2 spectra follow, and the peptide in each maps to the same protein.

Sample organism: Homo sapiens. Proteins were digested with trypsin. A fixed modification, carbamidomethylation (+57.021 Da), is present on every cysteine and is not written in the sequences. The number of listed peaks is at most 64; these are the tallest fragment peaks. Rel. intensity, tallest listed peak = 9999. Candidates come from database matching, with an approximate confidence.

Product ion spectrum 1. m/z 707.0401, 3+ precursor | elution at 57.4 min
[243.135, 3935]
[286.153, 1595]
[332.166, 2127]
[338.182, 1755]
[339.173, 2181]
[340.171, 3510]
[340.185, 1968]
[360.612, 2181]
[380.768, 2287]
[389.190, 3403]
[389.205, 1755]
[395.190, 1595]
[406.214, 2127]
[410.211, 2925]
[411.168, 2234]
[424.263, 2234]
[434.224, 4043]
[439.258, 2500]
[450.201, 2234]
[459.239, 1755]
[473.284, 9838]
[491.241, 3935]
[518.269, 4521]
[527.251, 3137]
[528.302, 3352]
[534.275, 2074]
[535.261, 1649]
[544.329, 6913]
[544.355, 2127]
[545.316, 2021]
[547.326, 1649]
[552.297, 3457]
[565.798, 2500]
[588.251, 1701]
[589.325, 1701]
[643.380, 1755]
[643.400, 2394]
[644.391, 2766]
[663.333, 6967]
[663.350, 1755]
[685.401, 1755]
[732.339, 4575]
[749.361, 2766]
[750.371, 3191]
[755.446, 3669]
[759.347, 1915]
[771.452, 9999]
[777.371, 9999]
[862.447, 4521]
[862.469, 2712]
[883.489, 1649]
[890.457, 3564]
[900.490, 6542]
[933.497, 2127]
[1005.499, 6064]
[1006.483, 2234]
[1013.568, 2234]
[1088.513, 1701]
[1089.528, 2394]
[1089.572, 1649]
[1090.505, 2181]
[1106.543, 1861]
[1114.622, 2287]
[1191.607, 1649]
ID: RNYTQNIDTLEQVAGIQR [0.99]
Explained peaks:
286.153 → y2-NH3
332.166 → b5++
389.190 → b6++
406.214 → a3
434.224 → b3
473.284 → y4
535.261 → b4
544.329 → y5
643.380 → y6
663.333 → b5
663.350 → y12-NH3++
759.347 → b6-H2O
771.452 → y7
777.371 → b6
890.457 → b7
900.490 → y8
1005.499 → b8
1013.568 → y9
1088.513 → b9-H2O
1106.543 → b9
1114.622 → y10

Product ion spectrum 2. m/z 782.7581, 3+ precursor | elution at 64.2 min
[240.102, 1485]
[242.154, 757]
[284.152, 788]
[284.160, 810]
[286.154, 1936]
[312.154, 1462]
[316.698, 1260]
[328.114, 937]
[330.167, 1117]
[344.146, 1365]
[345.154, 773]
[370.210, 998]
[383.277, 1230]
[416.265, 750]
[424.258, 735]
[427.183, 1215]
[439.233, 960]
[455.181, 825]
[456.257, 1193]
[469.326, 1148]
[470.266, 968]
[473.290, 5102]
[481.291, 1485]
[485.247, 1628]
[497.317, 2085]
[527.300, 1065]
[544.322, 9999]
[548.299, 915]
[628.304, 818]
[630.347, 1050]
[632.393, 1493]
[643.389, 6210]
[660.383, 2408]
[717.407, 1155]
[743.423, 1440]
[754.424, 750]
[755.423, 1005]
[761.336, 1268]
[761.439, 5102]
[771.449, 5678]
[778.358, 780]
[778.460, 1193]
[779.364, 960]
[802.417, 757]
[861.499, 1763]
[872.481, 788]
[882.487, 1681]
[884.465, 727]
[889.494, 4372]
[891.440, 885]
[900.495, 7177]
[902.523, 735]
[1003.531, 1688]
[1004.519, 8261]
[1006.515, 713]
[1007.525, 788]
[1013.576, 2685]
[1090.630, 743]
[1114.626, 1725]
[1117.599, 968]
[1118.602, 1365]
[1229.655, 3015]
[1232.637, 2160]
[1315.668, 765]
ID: LLRNYTQN[+0.9840]IDTLEQVAGIQR [0.95]
Explained peaks:
286.154 → y2-NH3
312.154 → int IDT-H2O
330.167 → int IDT
344.146 → int N[+0.9840]ID
370.210 → int AGIQ
383.277 → b3
416.265 → y3
456.257 → y4-NH3
469.326 → a4
470.266 → int LEQV
473.290 → y4
497.317 → b4
527.300 → y5-NH3
544.322 → y5
632.393 → a5
643.389 → y6
660.383 → b5
743.423 → b6-H2O
754.424 → y7-NH3
761.439 → b6
771.449 → y7
861.499 → a7
882.487 → y8-H2O
889.494 → b7
900.495 → y8
1004.519 → b8
1013.576 → y9
1114.626 → y10
1117.599 → b9
1229.655 → y11
1232.637 → b10
1315.668 → b11-H2O

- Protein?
  NAD-dependent protein deacetylase sirtuin-1 (SIRT1, Q96EB6).

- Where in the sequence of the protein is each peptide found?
  LLRNYTQNIDTLEQVAGIQR (339-358), RNYTQNIDTLEQVAGIQR (341-358).

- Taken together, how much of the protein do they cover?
  They cover 3% of the protein, 20 of its 747 residues.